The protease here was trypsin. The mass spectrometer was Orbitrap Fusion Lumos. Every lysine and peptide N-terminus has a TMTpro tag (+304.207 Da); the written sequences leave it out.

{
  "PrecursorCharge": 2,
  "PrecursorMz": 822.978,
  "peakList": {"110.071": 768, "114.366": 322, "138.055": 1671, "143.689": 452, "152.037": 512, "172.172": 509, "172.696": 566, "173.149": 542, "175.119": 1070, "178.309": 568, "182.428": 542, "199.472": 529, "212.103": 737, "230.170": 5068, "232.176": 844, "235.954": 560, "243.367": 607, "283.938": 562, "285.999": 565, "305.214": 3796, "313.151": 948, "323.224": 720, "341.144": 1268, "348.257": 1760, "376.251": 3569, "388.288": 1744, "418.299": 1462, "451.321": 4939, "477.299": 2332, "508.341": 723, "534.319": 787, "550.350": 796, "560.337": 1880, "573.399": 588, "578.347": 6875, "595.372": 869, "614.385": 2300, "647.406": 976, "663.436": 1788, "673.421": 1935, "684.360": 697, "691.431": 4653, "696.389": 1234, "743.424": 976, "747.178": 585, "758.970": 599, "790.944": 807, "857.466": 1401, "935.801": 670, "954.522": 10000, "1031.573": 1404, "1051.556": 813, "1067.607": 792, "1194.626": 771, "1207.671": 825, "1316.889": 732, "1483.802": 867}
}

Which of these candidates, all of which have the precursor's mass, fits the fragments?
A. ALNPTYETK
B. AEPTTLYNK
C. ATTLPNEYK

Answer: C

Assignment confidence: firm, 99%
Labelled peaks: {"451.321": "y1", "614.385": "y2", "743.424": "y3", "857.466": "y4", "954.522": "y5", "1067.607": "y6", "376.251": "b1", "477.299": "b2", "578.347": "b3", "691.431": "b4", "1031.573": "b7", "1194.626": "b8", "560.337": "b3-18", "673.421": "b4-18", "348.257": "a1", "550.350": "a3", "663.436": "a4", "212.103": "int(PN)", "341.144": "int(PNE)", "305.214": "intact tag"}